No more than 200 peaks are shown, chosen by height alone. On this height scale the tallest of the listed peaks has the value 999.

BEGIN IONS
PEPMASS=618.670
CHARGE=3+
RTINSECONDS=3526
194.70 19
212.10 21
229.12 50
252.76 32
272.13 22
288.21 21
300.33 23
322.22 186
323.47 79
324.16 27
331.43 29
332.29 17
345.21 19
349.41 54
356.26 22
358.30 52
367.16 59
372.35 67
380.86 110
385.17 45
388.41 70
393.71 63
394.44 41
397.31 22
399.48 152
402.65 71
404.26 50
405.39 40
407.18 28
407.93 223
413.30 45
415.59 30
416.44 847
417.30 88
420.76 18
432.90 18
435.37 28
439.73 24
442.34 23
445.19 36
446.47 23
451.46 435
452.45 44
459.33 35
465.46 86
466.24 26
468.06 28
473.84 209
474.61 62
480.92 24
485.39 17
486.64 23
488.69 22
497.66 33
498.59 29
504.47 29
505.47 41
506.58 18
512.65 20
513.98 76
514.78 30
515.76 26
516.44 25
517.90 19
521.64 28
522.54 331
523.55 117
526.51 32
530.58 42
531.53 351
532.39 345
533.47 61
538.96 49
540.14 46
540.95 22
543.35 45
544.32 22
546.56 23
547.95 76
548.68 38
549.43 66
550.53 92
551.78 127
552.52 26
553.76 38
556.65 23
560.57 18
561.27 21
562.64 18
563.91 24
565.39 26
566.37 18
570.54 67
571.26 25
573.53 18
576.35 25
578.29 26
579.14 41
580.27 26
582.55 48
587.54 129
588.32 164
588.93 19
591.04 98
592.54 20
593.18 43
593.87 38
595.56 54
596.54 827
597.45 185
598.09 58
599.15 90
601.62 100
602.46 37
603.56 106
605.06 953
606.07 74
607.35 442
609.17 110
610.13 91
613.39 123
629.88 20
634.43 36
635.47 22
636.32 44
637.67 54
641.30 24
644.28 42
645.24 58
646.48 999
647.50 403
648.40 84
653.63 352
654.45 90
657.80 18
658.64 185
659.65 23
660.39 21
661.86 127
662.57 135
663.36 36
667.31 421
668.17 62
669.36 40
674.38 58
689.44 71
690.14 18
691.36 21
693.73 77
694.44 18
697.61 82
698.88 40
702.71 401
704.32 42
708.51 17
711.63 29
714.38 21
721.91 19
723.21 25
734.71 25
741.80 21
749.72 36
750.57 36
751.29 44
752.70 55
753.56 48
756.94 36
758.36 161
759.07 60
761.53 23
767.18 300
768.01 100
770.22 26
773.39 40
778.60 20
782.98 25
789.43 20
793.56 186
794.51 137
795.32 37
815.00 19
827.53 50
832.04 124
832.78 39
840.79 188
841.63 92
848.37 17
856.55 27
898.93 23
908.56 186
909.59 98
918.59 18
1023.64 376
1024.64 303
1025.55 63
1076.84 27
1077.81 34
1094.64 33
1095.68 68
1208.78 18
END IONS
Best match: K[TMTpro]VNNADDFPNLFR
Assignment confidence: 0.90
Calculated monoisotopic mass: 1852.9756 Da | Explained intensity: 35% | Protein: Acetyl-CoA carboxylase 1 (ACACA, Q13085) | Protein positions: 323-335
Assigned peaks: y2 at 322.22, b4 2+ at 380.86, b5 2+ at 416.44, y3 at 435.37, b6 2+ at 473.84, a2 at 504.47, b7-H2O 2+ at 522.54, b7 2+ at 531.53, y4 at 549.43, y10 2+ or b8 2+ at 605.06, y5 or b3 at 646.48, b9 2+ at 653.63, y11 2+ at 661.86, b11 2+ at 767.18, y6 at 793.56, b12 2+ at 840.79, y7 at 908.56, y7 iso1 at 909.59, y8 at 1023.64, y8 iso1 at 1024.64, y9 at 1094.64

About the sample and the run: Source species: Homo sapiens. Digestion of the proteins employed trypsin. Fragmentation was carried out by CID. Fragments were measured at unit resolution, so match them within 0.5 m/z.